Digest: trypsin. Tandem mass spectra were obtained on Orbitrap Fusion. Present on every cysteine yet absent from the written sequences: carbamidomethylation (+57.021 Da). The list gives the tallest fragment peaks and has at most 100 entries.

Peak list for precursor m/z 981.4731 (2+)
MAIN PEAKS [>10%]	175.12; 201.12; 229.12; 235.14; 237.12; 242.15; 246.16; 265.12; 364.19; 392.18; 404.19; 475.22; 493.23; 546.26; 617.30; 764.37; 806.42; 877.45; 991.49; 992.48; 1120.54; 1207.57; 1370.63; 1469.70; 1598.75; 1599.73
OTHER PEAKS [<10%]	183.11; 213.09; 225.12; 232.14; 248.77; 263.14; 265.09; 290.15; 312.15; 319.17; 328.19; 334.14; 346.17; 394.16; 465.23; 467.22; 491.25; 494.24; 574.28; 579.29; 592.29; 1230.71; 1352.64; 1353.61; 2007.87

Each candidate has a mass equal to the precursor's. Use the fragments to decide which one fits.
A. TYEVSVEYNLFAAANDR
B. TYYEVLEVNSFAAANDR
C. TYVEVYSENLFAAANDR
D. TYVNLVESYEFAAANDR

Which one? C, TYVEVYSENLFAAANDR. Matched b and y fragment ions: 13 for A, 8 for B, 18 for C and 10 for D.

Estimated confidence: 90%
Fragment assignments: y1 175.12, internal VE-CO 201.12, internal VE 229.12, internal YV-CO 235.14, a2 237.12, internal YV 263.14, b2 265.12, y2 290.15, internal VEV 328.19, b3-H2O 346.17, b3 364.19, internal YVE 392.18, y3 404.19, a4 465.23, y4 475.22, internal YVEV 491.25, b4 493.23, y5 546.26, b5-H2O 574.28, b5 592.29, y6 617.30, y7 764.37, y8 877.45, y9 991.49, y10 1120.54, y11 1207.57, y12-H2O 1352.64, y12-NH3 1353.61, y12 1370.63, y13 1469.70, y14 1598.75